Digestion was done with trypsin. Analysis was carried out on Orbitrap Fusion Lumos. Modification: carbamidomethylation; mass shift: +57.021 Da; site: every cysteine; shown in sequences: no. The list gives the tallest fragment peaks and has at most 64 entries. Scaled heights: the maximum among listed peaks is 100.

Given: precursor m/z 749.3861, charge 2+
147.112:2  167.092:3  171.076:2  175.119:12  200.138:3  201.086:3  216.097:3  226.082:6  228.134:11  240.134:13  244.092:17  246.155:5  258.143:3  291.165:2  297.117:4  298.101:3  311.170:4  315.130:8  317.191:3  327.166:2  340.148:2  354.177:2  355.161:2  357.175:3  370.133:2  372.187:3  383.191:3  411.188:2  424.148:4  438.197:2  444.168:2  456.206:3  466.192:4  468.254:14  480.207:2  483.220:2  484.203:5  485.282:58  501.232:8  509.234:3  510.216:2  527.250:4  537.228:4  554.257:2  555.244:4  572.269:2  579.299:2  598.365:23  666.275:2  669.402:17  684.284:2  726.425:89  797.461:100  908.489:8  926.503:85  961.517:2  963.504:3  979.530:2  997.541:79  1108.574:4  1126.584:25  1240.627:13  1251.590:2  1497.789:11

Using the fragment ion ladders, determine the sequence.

Neutral mass 1496.758 Da (precursor m/z 749.3861, 2+).

Beginning at water plus a proton (19.018), read the y ions from the C-terminus:
y1 175.119: +156.101 = R
y2 246.155: +71.036 = A
y3 317.191: +71.036 = A
y5 485.282: +168.091 = a gap that may be A + P (this step gives no order)
y6 598.365: +113.083 = L/I
y7 669.402: +71.037 = A
y8 726.425: +57.023 = G
y9 797.461: +71.036 = A
y10 926.503: +129.042 = E
y11 997.541: +71.038 = A
y12 1126.584: +129.043 = E
y13 1240.627: +114.043 = N
Spacing between the final y ion and MH+: 257.14 = a gap that may be E + K, or R + T (this step gives no order)

b-ion ladder, read starting at the N-terminus, from a single proton (1.007):
b? 258.143: +257.136 = a gap that may be A + W, or E + K, or R + T (this step gives no order)
b? 372.187: +114.044 = N
b? 501.232: +129.045 = E
b? 572.269: +71.037 = A

So far the sequence reads <257.136>NEAEAGAL<168.091>AAR, with masses in place of the unread parts. L is written for L/I.

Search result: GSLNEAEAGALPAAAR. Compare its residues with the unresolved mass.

Gap 257.136 -> GSL (257.138)
Gap 168.091 -> PA (168.090)
Its calculated mass is 1496.758 Da, and the precursor gives 1496.758.

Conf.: 99%
Annotation:
175.12	y1
246.16	y2
317.19	y3
485.28	y5
598.37	y6
669.40	y7
726.43	y8
797.46	y9
926.50	y10
997.54	y11
1126.58	y12
1240.63	y13
258.14	b3
372.19	b4
501.23	b5
572.27	b6
468.25	y5-NH3
908.49	y10-H2O
979.53	y11-H2O
1108.57	y12-H2O
240.13	b3-H2O
354.18	b4-H2O
355.16	b4-NH3
483.22	b5-H2O
484.20	b5-NH3
554.26	b6-H2O
555.24	b6-NH3
684.28	b7-NH3
200.14	int(LN-CO)
201.09	int(EA)
216.10	int(NE-CO)
226.08	int(NE-H2O)
228.13	int(LN)
244.09	int(NE)
297.12	int(NEA-H2O)
311.17	int(PAAA)
315.13	int(NEA)
357.18	int(LNE)
444.17	int(NEAE)